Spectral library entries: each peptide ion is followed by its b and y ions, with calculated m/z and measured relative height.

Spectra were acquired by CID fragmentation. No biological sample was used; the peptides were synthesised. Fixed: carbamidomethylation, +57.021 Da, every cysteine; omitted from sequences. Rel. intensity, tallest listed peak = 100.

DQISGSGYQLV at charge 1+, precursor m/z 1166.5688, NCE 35
357.177	1	b3
359.229	1	y3
444.209	1	b4
501.230	1	b5
522.292	1	y4
579.314	1	y5
588.262	4	b6
645.284	2	b7
666.346	3	y6
723.367	12	y7
808.347	21	b8
810.399	23	y8
923.483	13	y9
936.406	33	b9
1049.490	100	b10
1051.542	3	y10

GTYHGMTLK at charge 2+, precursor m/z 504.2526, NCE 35
147.113	5	y1
159.076	3	b2
230.103	1	b4^2
260.197	7	y2
275.157	1	y5^2
322.140	1	b3
324.134	1	b6^2
343.686	52	y6^2
361.245	11	y3
425.218	100	y7^2
431.200	17	b8^2
459.199	24	b4
475.742	13	y8^2
492.285	8	y4
516.220	4	b5
549.307	90	y5
647.261	8	b6
686.365	64	y6
748.308	10	b7
849.429	20	y7
861.392	24	b8
950.476	1	y8

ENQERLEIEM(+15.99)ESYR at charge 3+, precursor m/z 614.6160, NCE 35
175.119	3	y1
213.111	1	y3^2
244.093	3	b2
329.151	1	b5^2
338.182	25	y2
351.150	20	y5^2
372.151	6	b3
385.693	2	b6^2
415.671	28	y6^2
425.214	54	y3
450.215	16	b7^2
472.213	48	y7^2
501.194	6	b4
506.757	19	b8^2
536.734	11	y8^2
554.257	66	y4
571.278	25	b9^2
593.276	32	y9^2
644.796	14	b10^2
657.295	4	b5
671.327	33	y10^2
701.292	85	y5
709.317	9	b11^2
735.848	31	y11^2
770.379	10	b6
799.878	40	y12^2
830.335	100	y6
856.899	3	y13^2
899.422	17	b7
943.419	51	y7
1012.506	7	b8
1072.462	6	y8
1141.548	3	b9
1185.546	1	y9
1470.689	1	y11

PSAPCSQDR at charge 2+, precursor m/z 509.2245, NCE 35
175.119	8	y1
185.092	7	b2
253.122	1	y4^2
256.129	16	b3
290.146	2	y2
333.137	3	y5^2
353.182	2	b4
381.664	28	y6^2
417.182	29	y7^2
418.204	6	y3
460.698	7	y8^2
505.237	5	y4
665.267	5	y5
728.303	2	b7
762.320	100	y6
833.357	24	y7
843.330	7	b8
920.389	16	y8

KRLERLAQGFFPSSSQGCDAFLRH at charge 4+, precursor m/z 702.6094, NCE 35
213.135	1	y3^2
215.127	1	y5^3
228.482	1	b5^3
253.470	1	y6^3
264.169	1	b4^2
266.177	1	b6^3
285.203	1	b2
286.669	1	y4^2
289.856	1	b7^3
306.813	1	y7^3
312.178	6	y2
322.187	7	y5^2
325.820	1	y8^3
342.219	1	b5^2
351.549	1	b9^3
368.507	1	y9^3
379.701	2	y6^2
398.287	1	b3
400.572	1	b10^3
425.262	9	y3
434.280	1	b7^2
459.716	4	y7^2
481.945	1	b12^3
488.227	10	y8^2
498.309	1	b8^2
510.956	3	b13^3
526.820	2	b9^2
527.330	4	b4
536.912	1	y14^3
539.967	1	b14^3
552.256	3	y9^2
568.978	4	b15^3
572.330	17	y4
595.772	6	y10^2
600.354	13	b10^2
611.664	2	b16^3
630.671	13	b17^3
639.288	3	y11^2
643.367	13	y5
671.307	3	y18^3
673.888	56	b11^2
683.431	3	b5
684.014	3	b18^3
722.357	6	b19^3
722.415	6	b12^2
731.331	4	y13^2
758.394	26	y6
765.931	13	b13^2
796.515	2	b6
804.050	1	y21^3
809.447	10	b14^2
852.963	11	b15^2
867.552	1	b7
884.787	100	b23^3
906.910	1	y16^2
916.992	22	b16^2
918.425	18	y7
945.503	15	b17^2
970.939	1	y17^2
975.447	26	y8
995.611	1	b8
1006.458	1	y18^2
1025.518	1	b18^2
1052.632	1	b9
1083.031	18	b19^2
1103.505	2	y9
1118.550	5	b20^2
1190.537	1	y10
1192.084	2	b21^2
1199.701	1	b10
1205.572	1	y21^2
1248.626	1	b22^2
1277.569	1	y11
1346.769	1	b11
1364.601	1	y12
1461.654	1	y13

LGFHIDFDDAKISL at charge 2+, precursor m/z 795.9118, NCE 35
318.181	1	b3
332.218	2	y3
381.206	1	y7^2
454.740	1	y8^2
455.240	8	b4
460.313	3	y4
473.227	1	b8^2
512.253	1	y9^2
530.740	1	b9^2
531.350	12	y5
566.259	1	b10^2
568.324	17	b5
630.306	31	b11^2
637.325	15	y11^2
646.377	7	y6
683.351	14	b6
686.848	100	b12^2
710.859	7	y12^2
730.364	54	b13^2
739.370	10	y13^2
761.404	4	y7
830.420	6	b7
908.472	9	y8
945.446	12	b8
1023.499	19	y9
1060.473	24	b9
1131.510	39	b10
1136.583	9	y10
1259.605	18	b11
1273.642	1	y11
1372.690	1	b12
1420.711	1	y12
1459.722	1	b13
1477.732	1	y13

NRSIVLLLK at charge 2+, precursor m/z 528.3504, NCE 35
236.137	1	b4^2
260.197	24	y2
271.151	2	b2
285.672	1	b5^2
342.214	5	b6^2
358.183	1	b3
373.281	11	y3
393.278	1	y7^2
398.756	9	b7^2
455.298	2	b8^2
471.267	5	b4
471.329	5	y8^2
486.365	9	y4
570.336	19	b5
585.433	4	y5
683.420	56	b6
698.517	3	y6
785.549	7	y7
796.504	100	b7
909.588	65	b8
941.651	1	y8

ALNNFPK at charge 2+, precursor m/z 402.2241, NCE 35
147.113	1	y1
185.128	25	b2
244.166	12	y2
299.171	2	b3
310.164	2	y5^2
366.706	8	y6^2
391.234	2	y3
413.214	1	b4
505.277	6	y4
560.283	5	b5
619.320	100	y5
657.336	1	b6
732.404	2	y6